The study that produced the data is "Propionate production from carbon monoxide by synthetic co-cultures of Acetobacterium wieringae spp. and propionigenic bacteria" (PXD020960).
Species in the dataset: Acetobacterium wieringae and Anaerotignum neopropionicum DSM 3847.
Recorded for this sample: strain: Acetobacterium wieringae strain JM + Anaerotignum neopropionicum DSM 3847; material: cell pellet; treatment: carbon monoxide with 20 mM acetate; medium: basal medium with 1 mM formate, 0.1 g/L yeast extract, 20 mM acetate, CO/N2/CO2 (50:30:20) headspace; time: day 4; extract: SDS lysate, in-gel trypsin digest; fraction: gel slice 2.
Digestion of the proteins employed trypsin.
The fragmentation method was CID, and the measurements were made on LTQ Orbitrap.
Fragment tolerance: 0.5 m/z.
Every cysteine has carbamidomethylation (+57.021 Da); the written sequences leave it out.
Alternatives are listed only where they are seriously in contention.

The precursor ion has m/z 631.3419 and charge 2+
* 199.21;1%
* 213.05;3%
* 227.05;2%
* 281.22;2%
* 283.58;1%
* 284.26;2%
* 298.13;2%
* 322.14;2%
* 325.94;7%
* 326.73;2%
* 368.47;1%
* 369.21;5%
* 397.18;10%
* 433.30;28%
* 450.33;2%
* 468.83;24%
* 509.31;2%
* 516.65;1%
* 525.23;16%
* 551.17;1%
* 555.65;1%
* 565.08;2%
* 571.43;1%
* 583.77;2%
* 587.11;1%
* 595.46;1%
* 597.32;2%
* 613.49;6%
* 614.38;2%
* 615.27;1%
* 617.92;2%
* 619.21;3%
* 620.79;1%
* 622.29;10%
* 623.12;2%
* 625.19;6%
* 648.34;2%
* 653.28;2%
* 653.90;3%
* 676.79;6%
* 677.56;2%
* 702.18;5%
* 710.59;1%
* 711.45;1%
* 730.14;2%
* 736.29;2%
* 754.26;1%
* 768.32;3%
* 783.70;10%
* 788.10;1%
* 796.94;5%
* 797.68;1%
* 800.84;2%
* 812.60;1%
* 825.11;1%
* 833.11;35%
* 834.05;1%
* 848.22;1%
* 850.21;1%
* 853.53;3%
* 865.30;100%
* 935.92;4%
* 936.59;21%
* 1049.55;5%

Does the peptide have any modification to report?
Yes. The peptide carries the following: oxidation on M10.

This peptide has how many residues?
11 residues.

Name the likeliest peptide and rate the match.
VLIAPGNFQM(+15.99)R (very high, 99%)

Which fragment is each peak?
213.05 is b2, 369.21 is a4, 397.18 is b4, 433.30 is y7++ or y3-NH3, 450.33 is y3, 468.83 is y8++, 525.23 is y9++, 597.32 is y4, 622.29 is prec-H2O++, 768.32 is y6, 865.30 is y7, 936.59 is y8, 1049.55 is y9

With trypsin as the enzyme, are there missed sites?
None.

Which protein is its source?
Protein-glutamate methylesterase/protein-glutamine glutaminase (cheB_1, A0A1F2PG13, Acetobacterium wieringae), residues 225 to 235; it is shared, with other genes numbering 1.

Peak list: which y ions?
y3, y4, y6, y7, y8 and y9.